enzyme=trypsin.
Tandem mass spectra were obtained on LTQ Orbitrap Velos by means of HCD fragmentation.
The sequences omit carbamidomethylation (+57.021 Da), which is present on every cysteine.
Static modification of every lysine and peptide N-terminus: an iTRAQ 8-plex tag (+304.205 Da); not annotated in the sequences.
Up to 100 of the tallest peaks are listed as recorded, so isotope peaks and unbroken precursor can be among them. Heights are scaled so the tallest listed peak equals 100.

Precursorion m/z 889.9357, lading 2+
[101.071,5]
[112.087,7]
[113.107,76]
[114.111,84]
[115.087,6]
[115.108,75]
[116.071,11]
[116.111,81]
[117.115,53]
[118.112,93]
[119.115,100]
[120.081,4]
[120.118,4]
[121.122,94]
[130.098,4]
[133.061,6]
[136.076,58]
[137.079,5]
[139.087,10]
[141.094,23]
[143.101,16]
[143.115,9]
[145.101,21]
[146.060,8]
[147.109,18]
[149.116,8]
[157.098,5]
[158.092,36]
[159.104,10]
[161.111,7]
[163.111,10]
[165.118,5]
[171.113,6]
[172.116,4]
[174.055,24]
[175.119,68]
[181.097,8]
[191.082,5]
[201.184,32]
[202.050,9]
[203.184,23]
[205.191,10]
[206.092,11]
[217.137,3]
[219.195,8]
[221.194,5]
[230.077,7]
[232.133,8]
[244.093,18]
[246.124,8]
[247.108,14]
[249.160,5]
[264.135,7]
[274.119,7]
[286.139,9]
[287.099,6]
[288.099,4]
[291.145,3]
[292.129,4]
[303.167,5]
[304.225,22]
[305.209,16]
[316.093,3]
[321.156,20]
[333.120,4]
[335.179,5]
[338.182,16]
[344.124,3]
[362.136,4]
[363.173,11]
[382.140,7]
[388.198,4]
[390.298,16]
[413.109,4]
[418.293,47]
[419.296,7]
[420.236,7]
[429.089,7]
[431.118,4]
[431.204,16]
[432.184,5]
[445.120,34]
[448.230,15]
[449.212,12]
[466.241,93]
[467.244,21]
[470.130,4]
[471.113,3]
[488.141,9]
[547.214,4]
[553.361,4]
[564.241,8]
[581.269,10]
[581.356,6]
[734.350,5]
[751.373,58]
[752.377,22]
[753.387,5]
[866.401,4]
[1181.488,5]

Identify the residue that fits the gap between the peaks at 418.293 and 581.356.
Spacing 163.063 -> tyrosine (Y), residue mass 163.063.

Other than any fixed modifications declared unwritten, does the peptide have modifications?
Yes, specifically dioxidation on W3.

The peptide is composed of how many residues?
11 residues.

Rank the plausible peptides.
IYW[Dioxidation]NDGLDQYR [good, 90%]

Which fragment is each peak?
{"175.119": "y1 +R", "338.182": "y2 +Y", "466.241": "y3 +Q", "581.269": "y4 +D", "751.373": "y6 +GL", "866.401": "y7 +D", "418.293": "b1 +I", "581.356": "b2 +Y", "158.092": "y1-NH3", "321.156": "y2-NH3", "448.230": "y3-H2O", "449.212": "y3-NH3", "564.241": "y4-NH3", "734.350": "y6-NH3", "1181.488": "y9-NH3", "390.298": "a1", "553.361": "a2", "143.115": "int GL-CO", "171.113": "int GL", "230.077": "int ND", "244.093": "int DQ", "264.135": "int QY-CO", "286.139": "int DGL", "287.099": "int NDG", "292.129": "int QY", "333.120": "int W[Dioxidation]N", "382.140": "int YW[Dioxidation]", "101.071": "immonium Q", "112.087": "immonium R-NH3", "136.076": "immonium Y", "305.209": "whole tag", "113.107": "reporter ion", "114.111": "reporter ion", "115.108": "reporter ion", "116.111": "reporter ion", "117.115": "reporter ion", "118.112": "reporter ion", "119.115": "reporter ion", "120.118": "reporter ion", "121.122": "reporter ion", "137.079": "immonium Y M+1", "419.296": "b1 M+1", "467.244": "y3 M+1", "752.377": "y6 M+1", "753.387": "y6 M+2"}

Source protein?
Bifunctional 3'-phosphoadenosine 5'-phosphosulfate synthase 1 (Papss1, A0A0G2K0L0, Rattus norvegicus), residues 387 to 397 (shared; other genes: 1).

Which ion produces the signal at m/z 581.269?
At m/z 581.269 the ion is y4, which denotes the last 4 residues (DQYR), charge 1+.